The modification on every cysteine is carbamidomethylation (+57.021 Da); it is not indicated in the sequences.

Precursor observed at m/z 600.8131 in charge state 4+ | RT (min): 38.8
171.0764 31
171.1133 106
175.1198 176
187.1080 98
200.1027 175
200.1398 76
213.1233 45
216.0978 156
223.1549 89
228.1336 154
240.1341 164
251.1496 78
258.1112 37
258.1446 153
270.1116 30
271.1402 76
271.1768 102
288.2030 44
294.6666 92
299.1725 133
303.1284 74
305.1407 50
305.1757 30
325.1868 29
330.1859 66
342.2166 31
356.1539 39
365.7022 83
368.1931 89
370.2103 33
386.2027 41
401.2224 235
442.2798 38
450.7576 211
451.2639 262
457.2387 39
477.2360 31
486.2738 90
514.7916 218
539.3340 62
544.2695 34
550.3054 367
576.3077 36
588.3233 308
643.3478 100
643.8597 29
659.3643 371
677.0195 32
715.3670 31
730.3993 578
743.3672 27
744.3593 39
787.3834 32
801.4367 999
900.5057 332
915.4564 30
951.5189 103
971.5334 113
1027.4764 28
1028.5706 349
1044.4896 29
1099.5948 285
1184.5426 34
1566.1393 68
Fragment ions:
175.1198 → y1
288.2030 → y2
451.2639 → y3
588.3233 → y4
294.6666 → y4^2+
659.3643 → y5
330.1859 → y5^2+
730.3993 → y6
365.7022 → y6^2+
801.4367 → y7
401.2224 → y7^2+
900.5057 → y8
450.7576 → y8^2+
971.5334 → y9
486.2738 → y9^2+
1028.5706 → y10
514.7916 → y10^2+
1099.5948 → y11
550.3054 → y11^2+
643.3478 → y13^2+
677.0195 → y20^3+
258.1446 → b3
787.3834 → b8
915.4564 → b9
1044.4896 → b10
271.1768 → y2-NH3
240.1341 → b3-H2O
1027.4764 → b10-NH3
1184.5426 → b12-H2O
171.1133 → int(VA)
187.1080 → int(SV)
200.1027 → int(AGA)
216.0978 → int(TN)
228.1336 → int(VAG)
299.1725 → int(VAGA)
303.1284 → int(TNS)
368.1931 → int(EKQ-H2O)
386.2027 → int(EKQ)
457.2387 → int(AEKQ)
Sequence: GVTNSAEKQEASVAGAVAAAHYIR, probability 0.99
Modifications: none | Formula: C102H166N32O35 | Calculated monoisotopic mass: 2399.2193 Da | Mass error: +1.6 ppm | Matched intensity: 86% | Backbone bonds with an ion: 17 of 23 | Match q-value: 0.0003 | Source protein: Fructose-bisphosphate aldolase (BJF96_g46, A0A2J8D910) | Protein positions: 74-97 | Neutral mass: 2399.223 Da | Residues whose order the peaks leave open: G1-T3, S5-K8, S12-V13

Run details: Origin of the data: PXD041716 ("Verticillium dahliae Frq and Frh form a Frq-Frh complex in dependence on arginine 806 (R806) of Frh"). The sample is from Verticillium dahliae JR2. The sample: strain: JR2; material: mycelium; medium: simulated xylem medium (liquid); time: 2 days. Digestion: trypsin. Measured on Q Exactive HF (HCD).